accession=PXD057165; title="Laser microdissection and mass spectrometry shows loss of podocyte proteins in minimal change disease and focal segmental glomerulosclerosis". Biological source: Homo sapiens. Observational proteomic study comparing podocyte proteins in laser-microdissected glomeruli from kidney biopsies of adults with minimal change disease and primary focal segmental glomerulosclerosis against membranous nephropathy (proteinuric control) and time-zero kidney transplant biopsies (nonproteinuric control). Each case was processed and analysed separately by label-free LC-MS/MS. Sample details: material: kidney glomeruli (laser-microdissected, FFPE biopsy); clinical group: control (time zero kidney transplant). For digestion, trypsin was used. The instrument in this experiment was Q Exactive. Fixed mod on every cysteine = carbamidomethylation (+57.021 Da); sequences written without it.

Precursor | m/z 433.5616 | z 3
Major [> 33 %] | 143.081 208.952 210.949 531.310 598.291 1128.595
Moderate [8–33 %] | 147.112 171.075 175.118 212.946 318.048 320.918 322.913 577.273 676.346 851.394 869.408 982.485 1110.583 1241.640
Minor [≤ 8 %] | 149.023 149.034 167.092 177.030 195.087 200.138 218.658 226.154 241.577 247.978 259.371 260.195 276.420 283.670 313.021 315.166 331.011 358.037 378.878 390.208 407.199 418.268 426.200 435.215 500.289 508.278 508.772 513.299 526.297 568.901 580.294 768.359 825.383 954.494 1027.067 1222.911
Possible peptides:
* GP[Oxidation]P[Oxidation]GVRGDP[Oxidation]GTLK (90%)
Modified residues: oxidation on P2, oxidation on P3 and oxidation on P9; Precursor mass error: +0.3 ppm; Matched intensity: 50%; Backbone bonds with an ion: 7 of 12; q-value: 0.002; Protein: Collagen alpha-3(IV) chain (COL4A3, Q01955); Position in protein: 1340-1352; Organism: Homo sapiens
Peak identities: 147.112: y1; 260.195: y2; 418.268: y4; 531.310: y5; 508.278: y10++; 1128.595: y11; 1241.640: y12; 171.075: b2; 768.359: b8; 513.299: y5-H2O; 1110.583: y11-H2O; 143.081: a2; 598.291: int(P[Oxidation]GVRGD)